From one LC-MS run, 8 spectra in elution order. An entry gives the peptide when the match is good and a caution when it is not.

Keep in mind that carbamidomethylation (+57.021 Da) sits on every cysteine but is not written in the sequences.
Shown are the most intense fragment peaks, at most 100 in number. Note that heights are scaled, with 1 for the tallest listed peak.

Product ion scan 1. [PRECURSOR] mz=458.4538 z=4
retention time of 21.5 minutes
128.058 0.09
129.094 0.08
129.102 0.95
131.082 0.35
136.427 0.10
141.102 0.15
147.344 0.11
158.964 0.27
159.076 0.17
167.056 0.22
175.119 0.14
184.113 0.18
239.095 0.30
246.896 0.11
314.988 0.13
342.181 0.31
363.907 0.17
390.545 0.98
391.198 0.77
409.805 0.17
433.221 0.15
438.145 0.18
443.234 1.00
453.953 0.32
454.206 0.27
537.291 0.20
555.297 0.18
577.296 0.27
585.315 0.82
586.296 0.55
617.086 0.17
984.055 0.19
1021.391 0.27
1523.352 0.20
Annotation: nothing assigned
Call: no peptide assigned

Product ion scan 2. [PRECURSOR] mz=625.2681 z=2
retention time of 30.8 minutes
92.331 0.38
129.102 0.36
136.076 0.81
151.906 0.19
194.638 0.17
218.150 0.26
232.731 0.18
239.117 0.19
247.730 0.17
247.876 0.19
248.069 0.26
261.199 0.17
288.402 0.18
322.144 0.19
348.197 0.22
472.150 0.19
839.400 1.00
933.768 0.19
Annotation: 322.144 -> y5++; 839.400 -> y7; 248.069 -> b2; 136.076 -> imm. Y
Call: CSYPVHDESR - probable, 90%
Mass error: +1.8 ppm; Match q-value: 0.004

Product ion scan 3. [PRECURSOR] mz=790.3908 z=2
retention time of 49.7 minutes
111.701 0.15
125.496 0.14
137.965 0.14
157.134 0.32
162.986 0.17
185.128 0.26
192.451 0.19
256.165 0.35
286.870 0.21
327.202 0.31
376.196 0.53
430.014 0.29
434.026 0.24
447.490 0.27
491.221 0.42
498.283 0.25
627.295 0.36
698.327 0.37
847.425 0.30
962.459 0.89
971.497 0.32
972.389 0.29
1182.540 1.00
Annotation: nothing assigned
Call: none found

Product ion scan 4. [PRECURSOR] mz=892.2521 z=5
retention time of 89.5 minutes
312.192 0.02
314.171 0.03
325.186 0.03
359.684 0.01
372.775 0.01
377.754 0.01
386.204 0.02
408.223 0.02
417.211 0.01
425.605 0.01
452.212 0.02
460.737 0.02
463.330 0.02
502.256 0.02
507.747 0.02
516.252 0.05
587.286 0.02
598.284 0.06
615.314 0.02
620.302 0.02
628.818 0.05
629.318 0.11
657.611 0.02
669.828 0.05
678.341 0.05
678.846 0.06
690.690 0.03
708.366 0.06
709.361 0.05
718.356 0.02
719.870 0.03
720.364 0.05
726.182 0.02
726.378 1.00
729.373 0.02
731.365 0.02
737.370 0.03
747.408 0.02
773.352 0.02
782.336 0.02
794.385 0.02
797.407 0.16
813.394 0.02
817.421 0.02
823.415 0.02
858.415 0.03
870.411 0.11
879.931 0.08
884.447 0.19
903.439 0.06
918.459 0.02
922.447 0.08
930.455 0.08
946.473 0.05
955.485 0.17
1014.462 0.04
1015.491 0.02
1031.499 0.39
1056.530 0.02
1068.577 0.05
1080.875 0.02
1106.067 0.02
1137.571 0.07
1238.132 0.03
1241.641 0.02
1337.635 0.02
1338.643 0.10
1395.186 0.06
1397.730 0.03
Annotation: nothing assigned
Call: no reliable match

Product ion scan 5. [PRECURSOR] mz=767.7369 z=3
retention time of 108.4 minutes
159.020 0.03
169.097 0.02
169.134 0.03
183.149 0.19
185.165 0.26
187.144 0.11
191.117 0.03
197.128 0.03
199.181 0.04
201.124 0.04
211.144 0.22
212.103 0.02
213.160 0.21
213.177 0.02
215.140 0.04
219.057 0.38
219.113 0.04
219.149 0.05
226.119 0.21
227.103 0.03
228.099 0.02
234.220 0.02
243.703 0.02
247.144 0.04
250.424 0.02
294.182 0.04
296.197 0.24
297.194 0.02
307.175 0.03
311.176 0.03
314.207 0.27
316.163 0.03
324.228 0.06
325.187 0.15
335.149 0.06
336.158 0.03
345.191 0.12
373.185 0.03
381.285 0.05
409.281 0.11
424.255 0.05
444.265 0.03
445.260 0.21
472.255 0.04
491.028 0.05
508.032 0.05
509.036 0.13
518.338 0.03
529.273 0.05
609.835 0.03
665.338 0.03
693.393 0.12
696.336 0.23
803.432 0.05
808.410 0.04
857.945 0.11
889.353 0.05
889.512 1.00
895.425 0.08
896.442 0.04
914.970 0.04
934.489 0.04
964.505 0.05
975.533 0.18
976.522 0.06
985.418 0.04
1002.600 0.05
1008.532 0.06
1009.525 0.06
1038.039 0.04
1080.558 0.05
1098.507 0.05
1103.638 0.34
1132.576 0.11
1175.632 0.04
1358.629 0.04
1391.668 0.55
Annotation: nothing assigned
Call: no confident match

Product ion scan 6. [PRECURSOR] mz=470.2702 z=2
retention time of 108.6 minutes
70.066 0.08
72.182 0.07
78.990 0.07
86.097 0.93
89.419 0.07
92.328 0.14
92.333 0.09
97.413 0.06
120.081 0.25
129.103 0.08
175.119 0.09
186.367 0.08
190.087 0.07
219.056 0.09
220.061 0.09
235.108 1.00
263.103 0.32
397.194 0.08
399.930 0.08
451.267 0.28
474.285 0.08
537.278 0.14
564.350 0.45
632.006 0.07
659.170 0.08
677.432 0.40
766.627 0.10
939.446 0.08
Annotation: 175.119 -> y1; 451.267 -> y3; 564.350 -> y4; 677.432 -> y5; 263.103 -> b2; 235.108 -> a2; 86.097 -> imm. L/I; 120.081 -> imm. F
Call: DFLLYLR - secure, 99%
Mass error: +3.5 ppm; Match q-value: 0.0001

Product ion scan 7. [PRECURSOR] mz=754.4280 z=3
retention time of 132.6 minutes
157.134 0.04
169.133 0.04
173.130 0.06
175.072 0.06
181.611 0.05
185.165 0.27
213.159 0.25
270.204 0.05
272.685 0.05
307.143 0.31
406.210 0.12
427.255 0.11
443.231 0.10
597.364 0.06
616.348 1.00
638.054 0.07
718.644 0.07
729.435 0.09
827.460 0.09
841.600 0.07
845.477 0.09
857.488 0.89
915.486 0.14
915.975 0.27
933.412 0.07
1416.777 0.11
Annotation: 307.143 -> y2; 406.210 -> y3; 616.348 -> y5; 729.435 -> y6; 857.488 -> y8; 1416.777 -> y13; 213.159 -> b2; 427.255 -> b4; 597.364 -> b6; 845.477 -> b8; 827.460 -> b8-H2O; 185.165 -> a2
Call: VLVDVATFPVYTVGAIPIVCK - probable, 90%
Mass error: +3.6 ppm; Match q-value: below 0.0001

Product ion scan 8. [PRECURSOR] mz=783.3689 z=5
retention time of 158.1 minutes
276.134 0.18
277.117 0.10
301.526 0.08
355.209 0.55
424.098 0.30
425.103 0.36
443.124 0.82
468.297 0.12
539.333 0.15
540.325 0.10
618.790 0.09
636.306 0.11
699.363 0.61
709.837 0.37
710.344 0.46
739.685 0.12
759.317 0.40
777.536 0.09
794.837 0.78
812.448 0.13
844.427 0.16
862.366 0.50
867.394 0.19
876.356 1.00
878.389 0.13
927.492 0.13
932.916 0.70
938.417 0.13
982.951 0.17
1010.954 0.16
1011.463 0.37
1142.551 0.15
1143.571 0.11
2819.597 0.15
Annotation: nothing assigned
Call: unassigned

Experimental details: The sample was prepared from Mus musculus. Sample conditions: strain: 4T1; tumor type: breast cancer; extract: membrane-enriched fraction. Proteolysis was carried out with trypsin. Fragmentation was carried out by HCD, with Q Exactive as the instrument.